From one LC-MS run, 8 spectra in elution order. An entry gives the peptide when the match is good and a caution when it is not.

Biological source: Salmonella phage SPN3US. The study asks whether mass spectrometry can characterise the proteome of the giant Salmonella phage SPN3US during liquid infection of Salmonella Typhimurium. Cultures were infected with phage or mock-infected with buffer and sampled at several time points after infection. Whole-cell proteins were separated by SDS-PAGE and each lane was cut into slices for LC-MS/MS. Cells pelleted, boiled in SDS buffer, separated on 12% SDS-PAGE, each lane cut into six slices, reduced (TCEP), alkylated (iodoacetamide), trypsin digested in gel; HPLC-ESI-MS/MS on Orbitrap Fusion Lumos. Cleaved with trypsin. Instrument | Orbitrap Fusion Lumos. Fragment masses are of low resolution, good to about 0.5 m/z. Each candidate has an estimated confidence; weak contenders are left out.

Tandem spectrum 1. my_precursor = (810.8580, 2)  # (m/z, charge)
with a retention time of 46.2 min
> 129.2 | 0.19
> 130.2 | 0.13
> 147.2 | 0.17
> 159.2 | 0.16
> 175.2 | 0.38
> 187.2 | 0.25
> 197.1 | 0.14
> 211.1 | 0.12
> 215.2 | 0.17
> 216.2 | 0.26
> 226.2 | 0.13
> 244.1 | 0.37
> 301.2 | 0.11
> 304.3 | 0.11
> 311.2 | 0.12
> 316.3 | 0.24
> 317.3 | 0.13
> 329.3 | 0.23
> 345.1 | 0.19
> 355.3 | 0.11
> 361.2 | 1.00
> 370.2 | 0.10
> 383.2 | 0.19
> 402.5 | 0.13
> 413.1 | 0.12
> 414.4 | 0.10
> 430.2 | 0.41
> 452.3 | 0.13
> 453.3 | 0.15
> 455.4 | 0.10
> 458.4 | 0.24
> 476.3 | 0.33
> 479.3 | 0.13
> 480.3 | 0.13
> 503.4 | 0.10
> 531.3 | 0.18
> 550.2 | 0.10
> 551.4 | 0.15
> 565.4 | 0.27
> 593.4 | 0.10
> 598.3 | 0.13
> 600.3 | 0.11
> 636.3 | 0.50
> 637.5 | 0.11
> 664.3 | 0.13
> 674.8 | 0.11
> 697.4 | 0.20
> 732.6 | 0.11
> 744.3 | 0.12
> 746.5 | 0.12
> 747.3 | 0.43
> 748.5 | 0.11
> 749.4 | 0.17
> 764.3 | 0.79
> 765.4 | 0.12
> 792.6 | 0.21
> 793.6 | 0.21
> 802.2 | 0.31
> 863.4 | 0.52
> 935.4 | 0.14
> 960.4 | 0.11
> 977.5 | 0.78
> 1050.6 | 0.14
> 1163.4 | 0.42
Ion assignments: 175.2 -> y_1, 304.3 -> y_2, 361.2 -> y_3, 476.3 -> y_4, 636.3 -> y_5, 764.3 -> y_6, 863.4 -> y_7, 977.5 -> y_8, 1163.4 -> y_9, 215.2 -> b_2, 329.3 -> b_3, 458.4 -> b_4, 747.3 -> y_6-NH3, 960.4 -> y_8-NH3, 197.1 -> b_2-H2O, 311.2 -> b_3-H2O, 187.2 -> a_2, 301.2 -> a_3, 802.2 -> parent-H2O(2+), 159.2 -> Imm-W, 637.5 -> y_5+i, 748.5 -> y_6-NH3+i, 765.4 -> y_6+i
Suggested sequence: LTNEWNVQC(+57.02)N(+0.98)GER
P(correct): 99%
Elemental formula: C66H101N21O25S; Theoretical neutral mass: 1619.6998 Da; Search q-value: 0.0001

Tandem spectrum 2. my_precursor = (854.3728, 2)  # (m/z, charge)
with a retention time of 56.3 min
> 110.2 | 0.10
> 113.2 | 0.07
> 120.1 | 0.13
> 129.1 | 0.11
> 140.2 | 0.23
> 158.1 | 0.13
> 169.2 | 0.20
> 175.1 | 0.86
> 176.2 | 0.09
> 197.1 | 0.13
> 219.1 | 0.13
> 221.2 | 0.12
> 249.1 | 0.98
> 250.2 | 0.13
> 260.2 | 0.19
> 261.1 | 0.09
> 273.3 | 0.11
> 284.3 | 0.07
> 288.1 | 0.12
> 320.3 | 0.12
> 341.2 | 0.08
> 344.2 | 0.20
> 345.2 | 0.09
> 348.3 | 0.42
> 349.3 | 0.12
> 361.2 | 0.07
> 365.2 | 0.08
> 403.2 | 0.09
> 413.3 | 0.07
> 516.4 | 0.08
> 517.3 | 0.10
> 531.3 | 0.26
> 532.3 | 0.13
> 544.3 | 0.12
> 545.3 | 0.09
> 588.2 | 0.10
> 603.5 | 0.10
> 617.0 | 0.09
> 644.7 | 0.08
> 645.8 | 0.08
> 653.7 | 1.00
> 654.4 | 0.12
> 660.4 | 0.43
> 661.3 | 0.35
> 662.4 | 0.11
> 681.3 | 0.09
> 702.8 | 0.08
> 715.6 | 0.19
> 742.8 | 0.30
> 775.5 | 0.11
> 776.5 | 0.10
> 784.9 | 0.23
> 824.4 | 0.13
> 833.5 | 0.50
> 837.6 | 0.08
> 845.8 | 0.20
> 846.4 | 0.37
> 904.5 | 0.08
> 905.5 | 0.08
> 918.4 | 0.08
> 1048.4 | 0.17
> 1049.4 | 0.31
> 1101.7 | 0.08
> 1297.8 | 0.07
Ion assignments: 175.1 -> y_1, 361.2 -> y_3, 531.3 -> y_5, 660.4 -> y_6, 775.5 -> y_7, 904.5 -> y_8, 653.7 -> y_11(2+), 288.1 -> b_2, 403.2 -> b_3, 517.3 -> b_4, 1048.4 -> b_8, 158.1 -> y_1-NH3, 344.2 -> y_3-NH3, 113.2 -> a_1, 260.2 -> a_2, 120.1 -> Imm-F
Suggested sequence: (+26.02)-NFDNMREDEGLADR
P(correct): 85%
Theoretical neutral mass: 1706.7318 Da; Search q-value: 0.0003

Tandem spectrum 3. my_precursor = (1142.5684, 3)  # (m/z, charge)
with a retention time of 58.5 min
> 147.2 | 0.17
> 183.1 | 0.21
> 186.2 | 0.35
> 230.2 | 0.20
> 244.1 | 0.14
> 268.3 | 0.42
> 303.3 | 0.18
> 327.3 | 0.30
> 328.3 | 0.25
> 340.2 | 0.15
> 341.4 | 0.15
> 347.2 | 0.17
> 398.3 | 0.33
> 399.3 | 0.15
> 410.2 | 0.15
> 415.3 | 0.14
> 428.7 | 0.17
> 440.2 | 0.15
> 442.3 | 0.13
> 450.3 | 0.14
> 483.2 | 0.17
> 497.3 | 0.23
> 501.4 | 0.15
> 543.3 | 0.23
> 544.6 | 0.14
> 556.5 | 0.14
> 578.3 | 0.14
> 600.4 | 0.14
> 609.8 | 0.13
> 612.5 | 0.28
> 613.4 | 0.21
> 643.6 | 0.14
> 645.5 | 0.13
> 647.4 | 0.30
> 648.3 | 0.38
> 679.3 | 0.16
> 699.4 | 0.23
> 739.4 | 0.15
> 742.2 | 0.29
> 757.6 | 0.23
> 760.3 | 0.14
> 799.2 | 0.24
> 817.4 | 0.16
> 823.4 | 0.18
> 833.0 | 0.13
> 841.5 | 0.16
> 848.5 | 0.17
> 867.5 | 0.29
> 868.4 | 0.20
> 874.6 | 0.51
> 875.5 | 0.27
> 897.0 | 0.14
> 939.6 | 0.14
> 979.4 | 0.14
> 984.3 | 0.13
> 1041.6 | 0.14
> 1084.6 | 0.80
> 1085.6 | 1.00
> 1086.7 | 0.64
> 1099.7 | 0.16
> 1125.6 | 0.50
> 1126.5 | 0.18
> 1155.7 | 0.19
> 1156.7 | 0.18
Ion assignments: 147.2 -> y_1, 347.2 -> y_3, 647.4 -> y_6, 760.3 -> y_7, 817.4 -> y_8, 874.6 -> y_9, 1084.6 -> y_11, 1155.7 -> y_12, 578.3 -> y_12(2+), 398.3 -> b_3, 497.3 -> b_4, 612.5 -> b_5, 699.4 -> b_6, 1041.6 -> b_9, 1085.6 -> b_19(2+), 268.3 -> b_2-NH3, 875.5 -> y_9+i
Suggested sequence: VK(+57.02)IVDSNNNAQQNNTQTQDTAPLGGLGNETVK
P(correct): 65%
Lower-ranked matches: (+57.02)-VKIVDSNNNAQQNNTQTQDTAPLGGLGNETVK (10%)
The fragments leave the site open.

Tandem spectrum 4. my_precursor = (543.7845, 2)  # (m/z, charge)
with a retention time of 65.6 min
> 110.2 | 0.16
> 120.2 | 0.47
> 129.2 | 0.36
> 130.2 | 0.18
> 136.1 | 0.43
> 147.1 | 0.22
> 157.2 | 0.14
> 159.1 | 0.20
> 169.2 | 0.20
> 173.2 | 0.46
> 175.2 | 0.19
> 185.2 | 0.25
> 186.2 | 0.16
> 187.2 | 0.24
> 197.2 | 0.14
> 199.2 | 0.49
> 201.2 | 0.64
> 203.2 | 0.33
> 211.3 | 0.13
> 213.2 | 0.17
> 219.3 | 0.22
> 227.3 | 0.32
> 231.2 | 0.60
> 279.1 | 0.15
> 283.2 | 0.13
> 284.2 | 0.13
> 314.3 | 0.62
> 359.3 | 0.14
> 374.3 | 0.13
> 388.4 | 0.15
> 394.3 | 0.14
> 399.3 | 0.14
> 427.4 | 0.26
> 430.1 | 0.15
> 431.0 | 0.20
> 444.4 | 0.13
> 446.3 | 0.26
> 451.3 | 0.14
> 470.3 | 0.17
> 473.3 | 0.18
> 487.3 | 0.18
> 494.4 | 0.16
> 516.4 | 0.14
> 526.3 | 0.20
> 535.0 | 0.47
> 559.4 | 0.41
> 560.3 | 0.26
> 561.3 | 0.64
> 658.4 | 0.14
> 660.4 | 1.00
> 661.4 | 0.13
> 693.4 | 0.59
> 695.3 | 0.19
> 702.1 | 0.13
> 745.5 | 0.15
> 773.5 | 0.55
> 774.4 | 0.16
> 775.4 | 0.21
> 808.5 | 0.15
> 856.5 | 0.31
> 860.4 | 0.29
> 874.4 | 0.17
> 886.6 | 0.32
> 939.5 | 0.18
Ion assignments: none
Suggested sequence: unknown

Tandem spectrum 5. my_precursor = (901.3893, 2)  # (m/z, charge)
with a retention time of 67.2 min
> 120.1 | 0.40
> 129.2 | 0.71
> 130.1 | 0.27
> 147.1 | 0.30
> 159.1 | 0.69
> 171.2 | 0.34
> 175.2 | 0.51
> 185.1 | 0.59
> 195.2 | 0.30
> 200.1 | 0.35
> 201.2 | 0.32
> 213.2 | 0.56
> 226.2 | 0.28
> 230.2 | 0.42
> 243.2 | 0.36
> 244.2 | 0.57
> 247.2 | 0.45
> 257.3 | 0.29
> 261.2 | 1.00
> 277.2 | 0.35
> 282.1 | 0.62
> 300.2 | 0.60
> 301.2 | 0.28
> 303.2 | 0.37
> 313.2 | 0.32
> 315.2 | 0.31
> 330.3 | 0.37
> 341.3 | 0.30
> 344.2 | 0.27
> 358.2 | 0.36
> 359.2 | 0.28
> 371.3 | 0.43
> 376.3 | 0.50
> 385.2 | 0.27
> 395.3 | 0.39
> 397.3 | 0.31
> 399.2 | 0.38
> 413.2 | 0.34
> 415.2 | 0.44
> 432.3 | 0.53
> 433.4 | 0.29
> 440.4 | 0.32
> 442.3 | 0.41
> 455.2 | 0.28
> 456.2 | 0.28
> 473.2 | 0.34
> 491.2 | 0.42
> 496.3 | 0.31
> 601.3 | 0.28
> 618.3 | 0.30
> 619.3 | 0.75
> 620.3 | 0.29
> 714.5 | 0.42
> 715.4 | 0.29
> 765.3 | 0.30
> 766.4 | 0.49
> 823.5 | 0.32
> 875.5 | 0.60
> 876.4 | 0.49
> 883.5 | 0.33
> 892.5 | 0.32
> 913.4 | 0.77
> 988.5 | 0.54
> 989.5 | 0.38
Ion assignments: 147.1 -> y_1, 261.2 -> y_2, 376.3 -> y_3, 491.2 -> y_4, 619.3 -> y_6, 766.4 -> y_7, 913.4 -> y_8, 159.1 -> b_2, 230.2 -> b_3, 358.2 -> b_4, 473.2 -> b_5, 129.2 -> y_1-H2O, 243.2 -> y_2-H2O, 601.3 -> y_6-H2O, 341.3 -> b_4-NH3, 455.2 -> b_5-H2O, 456.2 -> b_5-NH3, 892.5 -> parent-H2O(2+), 120.1 -> Imm-F, 620.3 -> y_6+i
Suggested sequence: TGAQDGDMIFFGADN(+0.98)NK
P(correct): 95%
Lower-ranked matches: TGAQDGDMIFFGADNN(+0.98)K (5%)
The fragments leave the site open.
Elemental formula: C76H112N20O29S; Theoretical neutral mass: 1800.7625 Da; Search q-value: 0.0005

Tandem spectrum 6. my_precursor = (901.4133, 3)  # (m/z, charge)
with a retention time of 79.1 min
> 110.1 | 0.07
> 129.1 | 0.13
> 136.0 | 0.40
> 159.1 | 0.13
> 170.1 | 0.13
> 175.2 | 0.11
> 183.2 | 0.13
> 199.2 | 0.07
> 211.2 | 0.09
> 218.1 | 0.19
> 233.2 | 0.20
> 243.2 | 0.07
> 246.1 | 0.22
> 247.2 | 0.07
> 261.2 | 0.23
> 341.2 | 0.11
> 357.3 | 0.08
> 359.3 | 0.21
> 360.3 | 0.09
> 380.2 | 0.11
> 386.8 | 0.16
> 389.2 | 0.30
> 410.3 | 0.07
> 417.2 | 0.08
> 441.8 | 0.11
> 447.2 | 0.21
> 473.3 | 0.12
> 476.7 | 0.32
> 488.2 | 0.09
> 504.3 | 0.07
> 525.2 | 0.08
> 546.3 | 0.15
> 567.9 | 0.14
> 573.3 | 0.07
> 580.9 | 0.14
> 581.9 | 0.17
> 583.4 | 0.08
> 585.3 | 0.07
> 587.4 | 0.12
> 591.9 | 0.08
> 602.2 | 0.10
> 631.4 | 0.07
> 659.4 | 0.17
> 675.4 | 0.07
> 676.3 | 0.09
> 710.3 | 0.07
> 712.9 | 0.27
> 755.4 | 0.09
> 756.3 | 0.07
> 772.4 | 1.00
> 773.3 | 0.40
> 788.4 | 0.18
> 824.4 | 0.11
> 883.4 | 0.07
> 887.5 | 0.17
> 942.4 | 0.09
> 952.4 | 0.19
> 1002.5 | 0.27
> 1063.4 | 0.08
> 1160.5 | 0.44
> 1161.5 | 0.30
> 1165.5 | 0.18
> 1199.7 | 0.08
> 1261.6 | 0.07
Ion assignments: 175.2 -> y_1, 447.2 -> y_4, 546.3 -> y_5, 675.4 -> y_6, 772.4 -> y_7, 386.8 -> y_7(2+), 1063.4 -> y_9, 1160.5 -> y_10, 580.9 -> y_10(2+), 1261.6 -> y_11, 631.4 -> y_11(2+), 712.9 -> y_12(2+), 246.1 -> b_2, 359.3 -> b_3, 488.2 -> b_4, 602.2 -> b_5, 756.3 -> b_7, 942.4 -> b_8, 755.4 -> y_7-NH3, 883.4 -> y_8-NH3, 585.3 -> b_5-NH3, 218.1 -> a_2, 136.0 -> Imm-Y, 159.1 -> Imm-W, 773.3 -> y_7+i, 1161.5 -> y_10+i
Suggested sequence: NMLENPGWYTAYTPYQPEVSQGR isolated at M+1
P(correct): 85%
Elemental formula: C121H173N31O38S; Theoretical neutral mass: 2700.2279 Da

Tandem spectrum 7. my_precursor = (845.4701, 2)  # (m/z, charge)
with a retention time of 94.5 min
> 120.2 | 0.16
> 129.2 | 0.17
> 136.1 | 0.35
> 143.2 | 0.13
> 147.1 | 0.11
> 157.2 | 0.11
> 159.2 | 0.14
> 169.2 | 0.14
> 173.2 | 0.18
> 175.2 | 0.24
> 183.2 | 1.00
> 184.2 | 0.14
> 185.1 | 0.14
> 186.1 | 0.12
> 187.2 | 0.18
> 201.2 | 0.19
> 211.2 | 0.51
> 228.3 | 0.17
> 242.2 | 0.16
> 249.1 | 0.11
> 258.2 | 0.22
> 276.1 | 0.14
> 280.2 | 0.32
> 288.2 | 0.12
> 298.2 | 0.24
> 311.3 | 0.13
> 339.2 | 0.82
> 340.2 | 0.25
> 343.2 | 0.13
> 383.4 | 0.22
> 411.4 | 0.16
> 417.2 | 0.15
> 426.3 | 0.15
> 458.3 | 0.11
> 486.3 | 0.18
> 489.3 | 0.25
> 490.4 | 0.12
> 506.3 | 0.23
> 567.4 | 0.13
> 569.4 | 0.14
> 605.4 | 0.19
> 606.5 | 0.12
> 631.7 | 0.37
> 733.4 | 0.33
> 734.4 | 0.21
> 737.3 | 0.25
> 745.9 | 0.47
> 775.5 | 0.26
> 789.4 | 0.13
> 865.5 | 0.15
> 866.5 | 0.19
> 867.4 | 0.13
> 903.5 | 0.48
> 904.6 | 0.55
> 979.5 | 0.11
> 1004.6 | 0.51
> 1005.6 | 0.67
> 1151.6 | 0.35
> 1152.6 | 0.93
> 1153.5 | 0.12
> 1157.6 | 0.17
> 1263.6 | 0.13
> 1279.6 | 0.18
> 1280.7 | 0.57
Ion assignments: 175.2 -> y_1, 288.2 -> y_2, 506.3 -> y_3, 605.4 -> y_4, 733.4 -> y_5, 903.5 -> y_7, 1004.6 -> y_8, 1151.6 -> y_9, 1279.6 -> y_10, 745.9 -> y_12(2+), 201.2 -> b_2, 298.2 -> b_3, 411.4 -> b_4, 157.2 -> y_1-H2O, 489.3 -> y_3-NH3, 183.2 -> b_2-H2O, 280.2 -> b_3-H2O, 173.2 -> a_2, 383.4 -> a_4, 120.2 -> Imm-F
Suggested sequence: LSPIQFTGLQVW(+31.99)LR
P(correct): 90%
Elemental formula: C79H124N20O21; Theoretical neutral mass: 1688.9250 Da; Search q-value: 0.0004

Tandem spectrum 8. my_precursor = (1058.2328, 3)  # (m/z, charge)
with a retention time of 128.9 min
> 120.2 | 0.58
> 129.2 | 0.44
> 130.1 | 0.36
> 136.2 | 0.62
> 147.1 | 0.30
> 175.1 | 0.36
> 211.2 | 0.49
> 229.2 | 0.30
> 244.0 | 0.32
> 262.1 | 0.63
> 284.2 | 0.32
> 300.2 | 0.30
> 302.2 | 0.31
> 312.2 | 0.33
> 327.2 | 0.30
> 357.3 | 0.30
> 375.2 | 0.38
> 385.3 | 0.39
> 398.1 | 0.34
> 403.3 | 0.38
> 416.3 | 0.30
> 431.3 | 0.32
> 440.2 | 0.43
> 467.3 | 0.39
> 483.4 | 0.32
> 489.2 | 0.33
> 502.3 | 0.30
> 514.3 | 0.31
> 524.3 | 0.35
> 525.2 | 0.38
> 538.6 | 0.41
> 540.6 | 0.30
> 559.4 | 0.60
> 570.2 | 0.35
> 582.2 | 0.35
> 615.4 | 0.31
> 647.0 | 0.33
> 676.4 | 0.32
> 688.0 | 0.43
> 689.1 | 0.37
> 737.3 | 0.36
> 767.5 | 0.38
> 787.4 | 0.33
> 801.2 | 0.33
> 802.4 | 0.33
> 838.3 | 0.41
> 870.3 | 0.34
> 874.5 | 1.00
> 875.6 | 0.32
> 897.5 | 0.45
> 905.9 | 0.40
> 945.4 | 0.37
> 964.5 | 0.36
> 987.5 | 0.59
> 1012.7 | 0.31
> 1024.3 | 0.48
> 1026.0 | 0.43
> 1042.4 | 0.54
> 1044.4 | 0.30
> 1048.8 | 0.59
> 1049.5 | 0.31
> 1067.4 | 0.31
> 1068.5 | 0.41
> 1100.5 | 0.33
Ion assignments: 147.1 -> y_1, 403.3 -> y_3, 502.3 -> y_4, 559.4 -> y_5, 787.4 -> y_7, 874.5 -> y_8, 987.5 -> y_9, 1100.5 -> y_10, 357.3 -> b_3, 467.3 -> b_8(2+), 385.3 -> y_3-H2O, 120.2 -> Imm-F, 875.6 -> y_8+i
Suggested sequence: LKDFNITTDLGPASQEVELIISVEGVQQK isolated at M+1
P(correct): 98%
Elemental formula: C140H231N35O48; Theoretical neutral mass: 3170.6711 Da; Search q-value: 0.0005